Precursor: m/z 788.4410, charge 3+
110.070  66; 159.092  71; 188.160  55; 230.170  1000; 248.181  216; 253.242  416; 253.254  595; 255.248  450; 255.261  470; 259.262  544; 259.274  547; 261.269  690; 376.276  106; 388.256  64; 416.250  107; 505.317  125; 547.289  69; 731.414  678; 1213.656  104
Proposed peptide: (tmt)-WMM(ox)VK(tmt)PNTAVPEEK(tmt)
Chance of being right: 0.80
Also possible: (tmt)-WM(ox)MVK(tmt)PNTAVPEEK(tmt) (prob. 0.05)
Protein match: 2-oxoglutarate dehydrogenase, mitochondrial (MGAL_10B090584, A0A8B6D0A9)
Residues: 575-588
Taxon: Mytilus galloprovincialis
Precursor neutral mass: 2362.301 Da
Assignments, taking the likeliest candidate: Imm-W at 159.092, tag ion at 230.170, y1 at 376.276, a1 at 388.256, b1 at 416.250, y2 at 505.317, b2 at 547.289, y4 at 731.414, y9 at 1213.656

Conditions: Species: Mytilus galloprovincialis. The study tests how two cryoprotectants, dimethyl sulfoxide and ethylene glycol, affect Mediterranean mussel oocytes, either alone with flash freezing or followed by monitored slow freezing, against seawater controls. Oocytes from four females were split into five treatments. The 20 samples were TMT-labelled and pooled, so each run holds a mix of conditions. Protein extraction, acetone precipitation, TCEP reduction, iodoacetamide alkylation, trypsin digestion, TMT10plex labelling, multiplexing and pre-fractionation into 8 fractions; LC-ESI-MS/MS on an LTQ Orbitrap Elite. Sample conditions: material: oocytes; multiplexed conditions: seawater control, DMSO 1.5 M, ethylene glycol 1.5 M, each cryoprotectant with flash freezing or monitored slow freezing; fraction: 8. The digestion used trypsin. MS/MS acquired on LTQ Orbitrap Elite.